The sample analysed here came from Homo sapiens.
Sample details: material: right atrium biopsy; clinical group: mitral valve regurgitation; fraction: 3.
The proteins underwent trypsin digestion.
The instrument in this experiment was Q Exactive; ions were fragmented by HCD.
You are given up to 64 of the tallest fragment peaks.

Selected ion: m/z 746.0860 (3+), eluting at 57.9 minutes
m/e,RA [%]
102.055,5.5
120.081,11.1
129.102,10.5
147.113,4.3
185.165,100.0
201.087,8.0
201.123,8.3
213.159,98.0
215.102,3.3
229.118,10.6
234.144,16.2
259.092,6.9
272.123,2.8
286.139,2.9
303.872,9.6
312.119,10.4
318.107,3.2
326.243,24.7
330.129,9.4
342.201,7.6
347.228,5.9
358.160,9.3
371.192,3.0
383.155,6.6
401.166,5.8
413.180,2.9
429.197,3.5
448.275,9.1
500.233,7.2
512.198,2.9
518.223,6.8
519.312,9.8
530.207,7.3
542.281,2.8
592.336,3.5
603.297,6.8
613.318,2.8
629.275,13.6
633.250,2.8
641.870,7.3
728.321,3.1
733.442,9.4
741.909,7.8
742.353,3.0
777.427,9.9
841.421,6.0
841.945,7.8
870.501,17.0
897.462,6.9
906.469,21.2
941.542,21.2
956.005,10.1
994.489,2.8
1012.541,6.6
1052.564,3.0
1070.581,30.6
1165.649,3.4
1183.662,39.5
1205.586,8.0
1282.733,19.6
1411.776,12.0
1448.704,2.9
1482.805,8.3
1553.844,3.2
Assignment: IVIVEEAAEVLEAHTIATLSK, very strong, 99%
Formula: C100H170N24O33
Calculated monoisotopic mass: 2235.2362 Da
Explained intensity: 84%
Bonds covered: 18 of 20
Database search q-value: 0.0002
From protein: NFX1-type zinc finger-containing protein 1 (ZNFX1, Q9P2E3)
Protein positions: 1002-1022
Observed mass: 2235.236 Da
Marked peaks:
y1: 147.113
y2: 234.144
y3: 347.228
y4: 448.275
y5: 519.312
y7: 733.442
y8: 870.501
y9: 941.542
y10: 1070.581
y11: 1183.662
y11++: 592.336
y12: 1282.733
y12++: 641.870
y13: 1411.776
y14: 1482.805
y14++: 741.909
y15: 1553.844
y15++: 777.427
y16++: 841.945
y17++: 906.469
y18++: 956.005
y19++: 1012.541
b2: 213.159
b3: 326.243
y1-H2O: 129.102
y10-H2O: 1052.564
y11-H2O: 1165.649
y17-H2O++: 897.462
a2: 185.165
int(EA): 201.087
int(LS): 201.123
int(VE): 229.118
int(EE): 259.092
int(EAA): 272.123
int(EEA-H2O): 312.119
int(EEA): 330.129
int(IVE): 342.201
int(VEE): 358.160
int(AAEV): 371.192
int(EEAA): 401.166
int(VEEA): 429.197
immonium E: 102.055